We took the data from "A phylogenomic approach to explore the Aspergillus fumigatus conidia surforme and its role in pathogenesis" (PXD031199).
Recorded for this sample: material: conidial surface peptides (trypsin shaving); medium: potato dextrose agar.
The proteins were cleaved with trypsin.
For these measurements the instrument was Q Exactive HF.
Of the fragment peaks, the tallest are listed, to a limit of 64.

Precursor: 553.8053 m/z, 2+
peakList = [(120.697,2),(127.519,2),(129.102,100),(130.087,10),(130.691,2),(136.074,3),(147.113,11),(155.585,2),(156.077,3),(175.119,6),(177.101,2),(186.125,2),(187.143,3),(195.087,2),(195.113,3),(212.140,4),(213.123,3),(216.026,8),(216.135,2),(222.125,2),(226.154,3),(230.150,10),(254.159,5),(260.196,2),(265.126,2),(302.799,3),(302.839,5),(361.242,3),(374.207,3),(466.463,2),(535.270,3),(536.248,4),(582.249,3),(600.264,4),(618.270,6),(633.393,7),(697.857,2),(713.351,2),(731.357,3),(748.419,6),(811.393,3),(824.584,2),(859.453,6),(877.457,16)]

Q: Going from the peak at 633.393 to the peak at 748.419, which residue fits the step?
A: The two peaks differ by 115.026; this matches aspartate (D), residue mass 115.027.

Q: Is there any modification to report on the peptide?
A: No.

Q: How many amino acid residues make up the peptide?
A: Number of residues: 10.

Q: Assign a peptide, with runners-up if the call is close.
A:
1. TKEDGSKTLK (0.99)

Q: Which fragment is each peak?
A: 147.113 = y1+ | 260.196 = y2+ | 361.242 = y3+ | 633.393 = y6+ | 748.419 = y7+ | 877.457 = y8+ | 230.150 = b2+ | 618.270 = b6+ | 129.102 = y1-H2O+ | 130.087 = y1-NH3+ | 859.453 = y8-H2O+ | 212.140 = b2-H2O+ | 213.123 = b2-NH3+ | 600.264 = b6-H2O+

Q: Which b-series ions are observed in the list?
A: b2 and b6.